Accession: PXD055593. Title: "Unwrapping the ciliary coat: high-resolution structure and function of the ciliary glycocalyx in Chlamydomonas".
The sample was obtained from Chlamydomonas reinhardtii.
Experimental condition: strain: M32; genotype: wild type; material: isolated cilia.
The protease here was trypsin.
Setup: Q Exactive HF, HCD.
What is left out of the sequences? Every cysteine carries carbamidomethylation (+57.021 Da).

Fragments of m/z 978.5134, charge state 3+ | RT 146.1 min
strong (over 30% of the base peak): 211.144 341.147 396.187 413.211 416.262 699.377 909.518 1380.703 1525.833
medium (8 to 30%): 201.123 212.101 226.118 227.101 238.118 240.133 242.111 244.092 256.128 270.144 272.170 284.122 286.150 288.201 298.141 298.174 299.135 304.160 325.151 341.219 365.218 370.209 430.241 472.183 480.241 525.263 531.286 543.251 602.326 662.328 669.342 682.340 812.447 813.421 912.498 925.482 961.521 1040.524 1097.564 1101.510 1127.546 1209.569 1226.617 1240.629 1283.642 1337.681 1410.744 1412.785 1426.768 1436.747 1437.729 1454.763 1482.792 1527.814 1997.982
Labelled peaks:
- y4, 430.241
- y5 +T, 531.286
- y6 +A, 602.326
- y7 +P, 699.377
- y8 +L, 812.447
- y9 +P, 909.518
- y11 +GM, 1097.564
- y12 +E, 1226.617
- y13 +G, 1283.642
- y14 +P, 1380.703
- b8, 912.498
- b12, 1240.629
- b14 +LT, 1454.763
- y4-17, 413.211
- y7-17, 682.340
- y19-18^2, 925.482
- b14-18, 1436.747
- b14-17, 1437.729
- a14, 1426.768
- int(PSA-18), 238.118
- int(PGS), 242.111
- int(GEG), 244.092
- int(PSA), 256.128
- int(PAT), 270.144
- int(PGE), 284.122
- int(PIS), 298.174
- int(PGEG), 341.147
- int(PGEGM), 472.183
- int(PATPSA), 525.263
Proposed peptides:
1. VPISDIMRPGSSLTVPGEGMPLPATPSAR | 0.90
Elemental formula: C127H213N35O40S2
Precursor error: +1.1 ppm
Backbone bonds with an ion: 13 of 28
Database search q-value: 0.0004
Observed mass: 2932.518 Da
Residues whose order the peaks leave open: V1-R8, P9-S12, L13-T14, G19-M20, P26-R29